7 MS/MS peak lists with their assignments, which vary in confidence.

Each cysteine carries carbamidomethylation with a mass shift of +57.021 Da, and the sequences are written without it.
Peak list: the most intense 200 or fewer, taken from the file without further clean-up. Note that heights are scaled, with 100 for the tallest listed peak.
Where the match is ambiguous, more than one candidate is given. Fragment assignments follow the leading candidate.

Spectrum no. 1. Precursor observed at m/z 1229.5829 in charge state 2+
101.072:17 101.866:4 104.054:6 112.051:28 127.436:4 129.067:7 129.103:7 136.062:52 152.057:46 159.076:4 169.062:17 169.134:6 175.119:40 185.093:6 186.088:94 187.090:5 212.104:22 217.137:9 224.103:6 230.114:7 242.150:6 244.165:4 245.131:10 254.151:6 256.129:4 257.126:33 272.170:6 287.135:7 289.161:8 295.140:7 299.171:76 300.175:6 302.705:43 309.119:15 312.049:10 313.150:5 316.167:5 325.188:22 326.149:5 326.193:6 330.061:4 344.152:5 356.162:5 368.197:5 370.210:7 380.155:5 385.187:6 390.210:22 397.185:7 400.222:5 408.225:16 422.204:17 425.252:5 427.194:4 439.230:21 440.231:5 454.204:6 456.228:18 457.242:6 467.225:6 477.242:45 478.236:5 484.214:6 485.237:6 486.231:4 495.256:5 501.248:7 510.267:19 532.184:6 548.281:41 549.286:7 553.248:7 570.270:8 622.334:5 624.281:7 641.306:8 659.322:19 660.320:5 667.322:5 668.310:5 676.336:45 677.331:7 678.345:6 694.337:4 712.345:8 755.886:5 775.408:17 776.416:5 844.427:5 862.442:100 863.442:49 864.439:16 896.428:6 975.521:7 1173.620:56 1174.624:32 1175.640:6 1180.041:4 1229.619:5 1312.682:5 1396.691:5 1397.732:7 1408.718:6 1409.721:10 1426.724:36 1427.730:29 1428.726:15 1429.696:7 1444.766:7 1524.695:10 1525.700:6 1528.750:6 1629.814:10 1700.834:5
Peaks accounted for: no ion series assigned
Hits: no reliable match
Precursor neutral mass: 2457.151 Da

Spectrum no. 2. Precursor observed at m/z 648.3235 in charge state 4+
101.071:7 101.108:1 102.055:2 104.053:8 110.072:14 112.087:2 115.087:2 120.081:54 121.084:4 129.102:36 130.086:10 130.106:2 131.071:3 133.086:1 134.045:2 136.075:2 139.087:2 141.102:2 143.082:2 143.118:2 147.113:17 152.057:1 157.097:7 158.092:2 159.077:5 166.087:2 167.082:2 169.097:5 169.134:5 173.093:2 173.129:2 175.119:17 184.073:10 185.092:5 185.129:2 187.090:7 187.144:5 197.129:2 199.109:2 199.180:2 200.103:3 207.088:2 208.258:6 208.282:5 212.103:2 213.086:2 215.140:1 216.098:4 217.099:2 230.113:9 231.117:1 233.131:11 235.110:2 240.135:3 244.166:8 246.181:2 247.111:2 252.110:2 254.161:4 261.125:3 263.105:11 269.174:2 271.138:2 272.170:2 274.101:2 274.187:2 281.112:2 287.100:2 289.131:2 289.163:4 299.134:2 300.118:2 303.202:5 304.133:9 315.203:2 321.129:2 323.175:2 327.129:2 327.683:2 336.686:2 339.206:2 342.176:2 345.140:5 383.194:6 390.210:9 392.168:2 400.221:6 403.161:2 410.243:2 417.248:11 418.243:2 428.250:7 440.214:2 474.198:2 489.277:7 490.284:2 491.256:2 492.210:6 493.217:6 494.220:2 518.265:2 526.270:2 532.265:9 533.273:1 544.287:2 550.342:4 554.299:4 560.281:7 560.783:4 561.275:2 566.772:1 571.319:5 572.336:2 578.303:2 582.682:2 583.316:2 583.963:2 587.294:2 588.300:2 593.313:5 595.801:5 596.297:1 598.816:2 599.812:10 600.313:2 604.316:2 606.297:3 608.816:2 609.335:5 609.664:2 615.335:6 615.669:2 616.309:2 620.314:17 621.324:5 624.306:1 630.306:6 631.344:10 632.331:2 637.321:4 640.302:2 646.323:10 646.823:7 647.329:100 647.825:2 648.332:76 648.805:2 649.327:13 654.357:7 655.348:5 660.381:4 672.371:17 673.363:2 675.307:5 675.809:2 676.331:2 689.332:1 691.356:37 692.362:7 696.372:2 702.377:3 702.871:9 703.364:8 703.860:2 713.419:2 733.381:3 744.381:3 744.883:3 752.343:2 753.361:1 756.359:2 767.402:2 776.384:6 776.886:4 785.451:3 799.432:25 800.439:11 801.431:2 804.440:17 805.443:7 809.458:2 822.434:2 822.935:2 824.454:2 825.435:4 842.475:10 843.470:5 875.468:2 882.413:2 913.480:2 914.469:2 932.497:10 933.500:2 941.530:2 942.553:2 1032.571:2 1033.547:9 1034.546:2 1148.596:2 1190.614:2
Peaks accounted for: 147.113 y1 | 246.181 y2 | 303.202 y3 | 417.248 y4 | 532.265 y5 | 631.344 y6 | 702.377 y7 | 799.432 y8 | 400.221 y8 2+ | 913.480 y9 | 640.302 y18 3+ | 571.319 b5 | 672.371 b6 | 336.686 b6 2+ | 785.451 b7 | 842.475 b8 | 941.530 b9 | 630.306 b17 3+ | 129.102 y1-H2O | 130.086 y1-NH3 | 560.281 y11-H3PO4 2+ | 1190.614 y12-H3PO4 | 595.801 y12-H3PO4 2+ | 646.323 y13-H3PO4 2+ | 702.871 y14-H3PO4 2+ | 776.384 y15-H3PO4 2+ | 339.206 b3-NH3 | 554.299 b5-NH3 | 654.357 b6-H2O | 655.348 b6-NH3 | 327.683 b6-H2O 2+ | 824.454 b8-H2O | 825.435 b8-NH3 | 101.108 a1 | 632.331 parent-CH4SO 4+ | 648.332 parent 4+ | 271.138 int(NGV) | 287.100 int(DNG) | 304.133 int(GVM(ox)) | 383.194 int(PAVD) | 101.071 immonium Q | 104.053 immonium M | 110.072 immonium H | 130.106 y1-H2O M+1 | 533.273 y5 M+1 | 560.783 y11-H3PO4 2+ M+1 | 561.275 y11-H3PO4 2+ M+2 | 596.297 y12-H3PO4 2+ M+1 | 646.823 y13-H3PO4 2+ M+1 | 673.363 b6 M+1 | 703.364 y14-H3PO4 2+ M+1 | 703.860 y14-H3PO4 2+ M+2 | 776.886 y15-H3PO4 2+ M+1 | 800.439 y8 M+1 | 801.431 y8 M+2 | 843.470 b8 M+1 | 914.469 y9 M+1
Hits: {"KLNSQTIGVM(ox)ITAS(ph)HNPAVDNGVK": "strong"}
Formula: C106H181N32O39PS; Error: +1.0 ppm; Precursor neutral mass: 2589.265 Da

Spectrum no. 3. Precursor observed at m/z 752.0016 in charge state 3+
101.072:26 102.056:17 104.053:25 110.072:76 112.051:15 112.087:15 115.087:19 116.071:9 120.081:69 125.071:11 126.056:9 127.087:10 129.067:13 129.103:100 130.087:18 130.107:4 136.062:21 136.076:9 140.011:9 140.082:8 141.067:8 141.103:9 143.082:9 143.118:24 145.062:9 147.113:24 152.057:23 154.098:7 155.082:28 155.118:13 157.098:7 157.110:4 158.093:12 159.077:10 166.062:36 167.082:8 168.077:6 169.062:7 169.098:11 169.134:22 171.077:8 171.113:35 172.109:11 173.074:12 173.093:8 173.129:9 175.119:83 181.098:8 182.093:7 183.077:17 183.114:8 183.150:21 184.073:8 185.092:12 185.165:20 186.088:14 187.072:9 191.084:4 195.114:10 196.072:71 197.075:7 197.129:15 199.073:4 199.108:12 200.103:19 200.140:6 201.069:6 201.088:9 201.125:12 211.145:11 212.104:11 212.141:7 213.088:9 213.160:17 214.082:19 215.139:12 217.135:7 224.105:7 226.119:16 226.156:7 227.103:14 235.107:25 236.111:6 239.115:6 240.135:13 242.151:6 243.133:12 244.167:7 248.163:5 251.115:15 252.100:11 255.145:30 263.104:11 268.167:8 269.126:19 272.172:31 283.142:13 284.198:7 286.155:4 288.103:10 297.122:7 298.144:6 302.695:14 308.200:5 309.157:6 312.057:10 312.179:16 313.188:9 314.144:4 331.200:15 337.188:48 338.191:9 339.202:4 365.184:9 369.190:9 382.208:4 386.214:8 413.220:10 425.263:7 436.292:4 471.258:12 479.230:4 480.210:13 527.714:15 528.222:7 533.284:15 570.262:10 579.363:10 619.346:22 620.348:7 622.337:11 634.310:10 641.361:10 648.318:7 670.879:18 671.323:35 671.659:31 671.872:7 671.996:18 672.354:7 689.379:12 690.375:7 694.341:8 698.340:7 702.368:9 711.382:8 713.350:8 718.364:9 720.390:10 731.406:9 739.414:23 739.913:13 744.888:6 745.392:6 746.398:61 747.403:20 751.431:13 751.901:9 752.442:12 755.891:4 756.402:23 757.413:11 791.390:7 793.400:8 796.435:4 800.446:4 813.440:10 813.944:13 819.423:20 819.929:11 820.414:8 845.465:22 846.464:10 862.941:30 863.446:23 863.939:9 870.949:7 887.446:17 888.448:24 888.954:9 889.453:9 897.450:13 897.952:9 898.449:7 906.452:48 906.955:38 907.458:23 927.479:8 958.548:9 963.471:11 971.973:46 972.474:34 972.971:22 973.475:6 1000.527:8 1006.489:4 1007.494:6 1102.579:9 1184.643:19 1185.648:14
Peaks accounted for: 175.119 y1 | 272.172 y2 | 386.214 y3 | 533.284 y4 | 689.379 y6 | 746.398 y7 | 845.465 y8 | 958.548 y9 | 1184.643 y11 | 670.879 y12 2+ | 739.414 y13 2+ | 819.423 y14 2+ | 862.941 y15 2+ | 906.452 y16 2+ | 971.973 y17 2+ | 648.318 y17 3+ | 145.062 b2 | 312.057 b3 | 157.110 y1-H2O | 158.093 y1-NH3 | 255.145 y2-NH3 | 369.190 y3-NH3 | 672.354 y6-NH3 | 365.184 y7-NH3 2+ | 471.258 y9-NH3 2+ | 897.450 y16-H2O 2+ | 963.471 y17-NH3 2+ | 1006.489 y18-H3PO4 2+ | 214.082 b3-H3PO4 | 313.188 int(VGGV) | 102.056 immonium E | 104.053 immonium M | 110.072 immonium H | 112.087 immonium R-NH3 | 120.081 immonium F | 690.375 y6 M+1 | 739.913 y13 2+ M+1 | 747.403 y7 M+1 | 819.929 y14 2+ M+1 | 846.464 y8 M+1 | 863.446 y15 2+ M+1 | 863.939 y15 2+ M+2 | 897.952 y16-H2O 2+ M+1 | 898.449 y16-H2O 2+ M+2 | 906.955 y16 2+ M+1 | 907.458 y16 2+ M+2 | 972.474 y17 2+ M+1 | 972.971 y17 2+ M+2 | 973.475 y17 2+ M+3 | 1185.648 y11 M+1
Hits: {"GSS(ph)MSSCHRPELVGGVFNPR": "moderate", "GS(ph)SMSSCHRPELVGGVFNPR": "very weak"}
Precursor neutral mass: 2252.983 Da

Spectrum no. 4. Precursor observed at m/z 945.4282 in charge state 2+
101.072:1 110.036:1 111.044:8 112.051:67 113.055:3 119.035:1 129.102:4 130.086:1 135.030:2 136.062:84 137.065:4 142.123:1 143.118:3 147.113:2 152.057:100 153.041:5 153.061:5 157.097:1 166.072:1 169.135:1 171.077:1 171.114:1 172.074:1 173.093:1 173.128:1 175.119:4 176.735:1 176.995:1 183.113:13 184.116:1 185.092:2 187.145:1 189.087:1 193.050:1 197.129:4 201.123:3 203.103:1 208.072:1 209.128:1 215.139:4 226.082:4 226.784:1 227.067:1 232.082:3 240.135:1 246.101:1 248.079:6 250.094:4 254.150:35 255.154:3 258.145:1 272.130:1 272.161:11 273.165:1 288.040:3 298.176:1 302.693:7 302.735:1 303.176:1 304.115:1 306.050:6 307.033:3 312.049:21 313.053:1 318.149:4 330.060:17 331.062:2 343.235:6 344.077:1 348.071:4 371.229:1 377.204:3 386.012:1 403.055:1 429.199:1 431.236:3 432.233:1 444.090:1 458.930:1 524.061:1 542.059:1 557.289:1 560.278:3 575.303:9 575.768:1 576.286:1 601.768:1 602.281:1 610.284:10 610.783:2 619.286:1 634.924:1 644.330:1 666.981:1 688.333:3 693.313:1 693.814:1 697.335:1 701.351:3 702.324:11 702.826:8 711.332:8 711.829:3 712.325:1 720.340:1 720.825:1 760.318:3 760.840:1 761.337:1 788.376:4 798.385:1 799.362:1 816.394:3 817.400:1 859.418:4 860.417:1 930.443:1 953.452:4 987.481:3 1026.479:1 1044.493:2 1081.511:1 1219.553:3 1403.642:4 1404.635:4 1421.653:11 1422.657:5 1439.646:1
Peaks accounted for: 175.119 y1 | 303.176 y2 | 431.236 y3 | 560.278 y4 | 688.333 y5 | 816.394 y6 | 953.452 y7 | 1081.511 y8 | 760.318 y12 2+ | 201.123 b2 | 272.161 b3 | 371.229 b4 | 601.768 b11 2+ | 798.385 y6-H2O | 799.362 y6-NH3 | 575.768 y9-H3PO4 2+ | 619.286 y10-H3PO4 2+ | 1421.653 y12-H3PO4 | 711.332 y12-H3PO4 2+ | 183.113 b2-H2O | 254.150 b3-H2O | 173.128 a2 | 343.235 a4 | 101.072 immonium Q | 184.116 b2-H2O M+1 | 255.154 b3-H2O M+1 | 273.165 b3 M+1 | 432.233 y3 M+1 | 711.829 y12-H3PO4 2+ M+1 | 712.325 y12-H3PO4 2+ M+2 | 817.400 y6 M+1 | 1422.657 y12-H3PO4 M+1
Hits: {"VTAVPSSS(ph)QHQQEQQR": "moderate", "VTAVPS(ph)SSQHQQEQQR": "very weak", "VTAVPSS(ph)SQHQQEQQR": "very weak"}
Precursor neutral mass: 1888.842 Da

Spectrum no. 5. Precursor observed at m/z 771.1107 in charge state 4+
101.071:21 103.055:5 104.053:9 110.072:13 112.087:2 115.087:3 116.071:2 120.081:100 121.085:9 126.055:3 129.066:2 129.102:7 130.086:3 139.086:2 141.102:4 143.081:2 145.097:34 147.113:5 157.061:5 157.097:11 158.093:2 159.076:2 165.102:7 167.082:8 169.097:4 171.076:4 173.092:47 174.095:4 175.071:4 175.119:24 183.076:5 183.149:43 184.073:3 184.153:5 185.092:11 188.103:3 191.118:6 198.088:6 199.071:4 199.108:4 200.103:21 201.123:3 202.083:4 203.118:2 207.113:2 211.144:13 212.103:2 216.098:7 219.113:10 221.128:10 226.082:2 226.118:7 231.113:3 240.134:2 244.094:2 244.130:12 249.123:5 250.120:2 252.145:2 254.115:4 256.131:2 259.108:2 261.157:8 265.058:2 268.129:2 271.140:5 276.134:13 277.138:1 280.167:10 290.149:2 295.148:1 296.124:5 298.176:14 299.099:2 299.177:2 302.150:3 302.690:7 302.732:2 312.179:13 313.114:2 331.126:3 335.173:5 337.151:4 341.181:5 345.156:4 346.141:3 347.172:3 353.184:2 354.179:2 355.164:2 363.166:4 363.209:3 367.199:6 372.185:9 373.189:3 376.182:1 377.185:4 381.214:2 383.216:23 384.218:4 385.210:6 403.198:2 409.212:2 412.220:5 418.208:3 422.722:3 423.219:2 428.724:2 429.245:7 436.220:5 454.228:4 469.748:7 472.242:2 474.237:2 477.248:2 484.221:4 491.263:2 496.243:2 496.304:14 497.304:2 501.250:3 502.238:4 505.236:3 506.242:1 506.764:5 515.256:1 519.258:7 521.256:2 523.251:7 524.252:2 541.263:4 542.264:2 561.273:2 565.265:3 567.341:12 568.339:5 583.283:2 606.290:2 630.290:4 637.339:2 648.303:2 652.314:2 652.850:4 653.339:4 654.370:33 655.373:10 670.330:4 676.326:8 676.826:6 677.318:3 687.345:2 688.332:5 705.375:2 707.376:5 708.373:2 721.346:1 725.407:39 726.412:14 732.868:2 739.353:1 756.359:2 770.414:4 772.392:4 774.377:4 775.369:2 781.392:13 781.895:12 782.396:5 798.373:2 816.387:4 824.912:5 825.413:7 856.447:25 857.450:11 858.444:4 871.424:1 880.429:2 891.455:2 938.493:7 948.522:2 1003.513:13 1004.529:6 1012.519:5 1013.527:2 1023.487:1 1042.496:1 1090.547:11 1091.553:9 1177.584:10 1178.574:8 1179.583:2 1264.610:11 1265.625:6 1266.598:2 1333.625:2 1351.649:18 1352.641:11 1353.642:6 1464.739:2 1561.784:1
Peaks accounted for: no ion series assigned
Hits: no peptide assigned
Precursor neutral mass: 3080.414 Da

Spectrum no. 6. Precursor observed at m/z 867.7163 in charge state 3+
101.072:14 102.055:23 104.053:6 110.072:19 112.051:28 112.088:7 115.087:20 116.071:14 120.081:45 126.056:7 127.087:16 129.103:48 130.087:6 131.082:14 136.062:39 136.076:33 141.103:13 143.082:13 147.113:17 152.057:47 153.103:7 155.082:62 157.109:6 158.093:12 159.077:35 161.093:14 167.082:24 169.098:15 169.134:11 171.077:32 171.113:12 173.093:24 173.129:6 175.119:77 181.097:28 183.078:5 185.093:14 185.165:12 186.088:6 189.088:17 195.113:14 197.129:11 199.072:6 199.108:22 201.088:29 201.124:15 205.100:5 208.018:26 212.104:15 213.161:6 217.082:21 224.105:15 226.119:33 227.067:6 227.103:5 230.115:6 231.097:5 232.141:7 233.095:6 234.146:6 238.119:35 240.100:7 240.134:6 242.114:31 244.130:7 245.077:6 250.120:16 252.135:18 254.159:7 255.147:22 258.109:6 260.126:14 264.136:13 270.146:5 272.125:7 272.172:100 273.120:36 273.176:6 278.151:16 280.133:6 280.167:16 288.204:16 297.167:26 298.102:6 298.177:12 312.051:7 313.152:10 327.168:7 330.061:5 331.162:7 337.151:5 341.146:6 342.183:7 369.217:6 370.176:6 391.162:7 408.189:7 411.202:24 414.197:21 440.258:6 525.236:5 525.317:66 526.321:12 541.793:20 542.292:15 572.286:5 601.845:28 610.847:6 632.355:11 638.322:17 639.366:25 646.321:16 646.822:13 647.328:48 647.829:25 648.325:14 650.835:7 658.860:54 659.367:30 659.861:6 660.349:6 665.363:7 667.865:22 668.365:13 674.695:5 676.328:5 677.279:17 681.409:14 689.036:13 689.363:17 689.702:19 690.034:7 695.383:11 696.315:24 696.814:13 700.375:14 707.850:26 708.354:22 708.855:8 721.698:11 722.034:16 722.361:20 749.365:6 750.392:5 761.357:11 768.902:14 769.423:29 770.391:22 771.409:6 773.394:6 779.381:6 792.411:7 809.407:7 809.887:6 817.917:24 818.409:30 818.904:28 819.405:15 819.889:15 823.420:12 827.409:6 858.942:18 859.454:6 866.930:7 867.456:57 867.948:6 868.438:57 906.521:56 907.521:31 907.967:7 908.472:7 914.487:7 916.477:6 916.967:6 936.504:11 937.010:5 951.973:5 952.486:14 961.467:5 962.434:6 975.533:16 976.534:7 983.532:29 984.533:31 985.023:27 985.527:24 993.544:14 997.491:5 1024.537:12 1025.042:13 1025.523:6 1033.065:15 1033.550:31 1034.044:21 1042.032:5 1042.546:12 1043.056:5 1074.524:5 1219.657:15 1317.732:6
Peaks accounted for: no ion series assigned
Hits: unknown
Precursor neutral mass: 2600.127 Da

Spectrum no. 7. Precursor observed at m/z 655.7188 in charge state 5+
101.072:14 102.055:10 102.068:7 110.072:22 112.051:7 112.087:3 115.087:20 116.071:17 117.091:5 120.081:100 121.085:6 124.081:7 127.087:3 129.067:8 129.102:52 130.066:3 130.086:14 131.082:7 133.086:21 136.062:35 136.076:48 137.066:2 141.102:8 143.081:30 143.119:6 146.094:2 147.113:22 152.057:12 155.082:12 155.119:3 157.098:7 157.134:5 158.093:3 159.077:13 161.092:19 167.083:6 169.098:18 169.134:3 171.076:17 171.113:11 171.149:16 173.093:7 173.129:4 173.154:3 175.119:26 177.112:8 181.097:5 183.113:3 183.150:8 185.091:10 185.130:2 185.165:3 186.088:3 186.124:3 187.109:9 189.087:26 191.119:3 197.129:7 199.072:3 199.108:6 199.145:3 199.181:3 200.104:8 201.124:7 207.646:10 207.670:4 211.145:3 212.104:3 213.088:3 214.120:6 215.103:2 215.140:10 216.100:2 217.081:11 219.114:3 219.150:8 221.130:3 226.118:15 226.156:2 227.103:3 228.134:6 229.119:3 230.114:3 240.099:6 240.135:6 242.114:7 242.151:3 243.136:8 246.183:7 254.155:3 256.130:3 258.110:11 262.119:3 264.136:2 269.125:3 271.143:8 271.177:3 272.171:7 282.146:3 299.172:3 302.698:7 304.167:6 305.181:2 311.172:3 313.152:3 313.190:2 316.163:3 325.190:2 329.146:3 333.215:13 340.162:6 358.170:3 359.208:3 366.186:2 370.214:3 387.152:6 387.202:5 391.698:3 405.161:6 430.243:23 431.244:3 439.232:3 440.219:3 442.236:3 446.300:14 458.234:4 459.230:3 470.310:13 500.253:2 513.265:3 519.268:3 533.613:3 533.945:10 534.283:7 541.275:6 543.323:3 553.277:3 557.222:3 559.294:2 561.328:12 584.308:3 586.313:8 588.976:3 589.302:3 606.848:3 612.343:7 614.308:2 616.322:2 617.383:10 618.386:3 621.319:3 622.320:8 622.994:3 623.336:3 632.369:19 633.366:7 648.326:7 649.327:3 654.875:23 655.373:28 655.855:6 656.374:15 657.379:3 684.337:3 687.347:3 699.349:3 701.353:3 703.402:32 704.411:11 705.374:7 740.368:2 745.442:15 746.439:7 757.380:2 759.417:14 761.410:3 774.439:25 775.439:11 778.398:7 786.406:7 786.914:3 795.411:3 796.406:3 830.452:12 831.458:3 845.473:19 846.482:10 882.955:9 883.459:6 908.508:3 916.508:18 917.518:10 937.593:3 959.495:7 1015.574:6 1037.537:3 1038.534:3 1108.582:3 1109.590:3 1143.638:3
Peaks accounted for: no ion series assigned
Hits: no peptide assigned
Precursor neutral mass: 3273.558 Da

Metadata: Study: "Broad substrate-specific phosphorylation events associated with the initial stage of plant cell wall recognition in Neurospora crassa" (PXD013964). The sample derives from Neurospora crassa. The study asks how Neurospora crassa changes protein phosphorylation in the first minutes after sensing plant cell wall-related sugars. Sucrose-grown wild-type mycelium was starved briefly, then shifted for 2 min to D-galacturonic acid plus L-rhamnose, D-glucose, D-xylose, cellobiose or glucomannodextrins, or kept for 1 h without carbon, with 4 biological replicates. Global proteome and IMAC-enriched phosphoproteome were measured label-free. Run on Q Exactive.